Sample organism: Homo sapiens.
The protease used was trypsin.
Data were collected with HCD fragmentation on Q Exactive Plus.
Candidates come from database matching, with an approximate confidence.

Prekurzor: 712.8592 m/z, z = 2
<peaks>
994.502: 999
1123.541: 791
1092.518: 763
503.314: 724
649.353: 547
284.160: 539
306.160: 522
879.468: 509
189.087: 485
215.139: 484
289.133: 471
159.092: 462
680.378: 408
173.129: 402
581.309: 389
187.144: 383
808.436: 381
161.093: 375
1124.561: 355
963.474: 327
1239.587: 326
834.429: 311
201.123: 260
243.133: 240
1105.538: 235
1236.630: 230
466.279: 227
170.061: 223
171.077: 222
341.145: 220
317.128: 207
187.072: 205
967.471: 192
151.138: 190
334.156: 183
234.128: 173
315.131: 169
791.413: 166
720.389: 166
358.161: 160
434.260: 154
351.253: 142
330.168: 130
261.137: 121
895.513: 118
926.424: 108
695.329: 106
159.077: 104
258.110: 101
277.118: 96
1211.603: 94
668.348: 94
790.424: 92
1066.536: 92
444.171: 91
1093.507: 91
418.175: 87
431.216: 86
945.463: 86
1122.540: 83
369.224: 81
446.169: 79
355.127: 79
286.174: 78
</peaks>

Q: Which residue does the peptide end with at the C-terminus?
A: The residue is lysine (K).

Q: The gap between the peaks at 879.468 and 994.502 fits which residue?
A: Observed difference: 115.034. Matching residue: aspartate (D). Residue mass: 115.027.

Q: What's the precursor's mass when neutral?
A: Taking the proton mass 1.00728 off the m/z and then multiplying by 2 gives 1423.704 Da.

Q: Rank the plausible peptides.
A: TSLEDAQVDDSIK[Label:2H(4)]
Estimated probability: 0.99

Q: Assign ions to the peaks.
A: y9 (994.502), y10 (1123.541), b3-H2O (284.160), y8 (879.468), b2 (189.087), y6 (680.378), y5 (581.309), y7 (808.436), a2 (161.093), y10-H2O (1105.538), y11 (1236.630), y4 (466.279), b2-H2O (171.077), y1 (151.138), int. DAQ (315.131), y7-NH3 (791.413), int. LED (358.161), y3 (351.253), int. SLE (330.168), y7-H2O (790.424), int. EDAQ (444.171), b4 (431.216)

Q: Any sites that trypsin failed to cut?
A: Zero missed sites.

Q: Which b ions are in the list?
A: b2 and b4.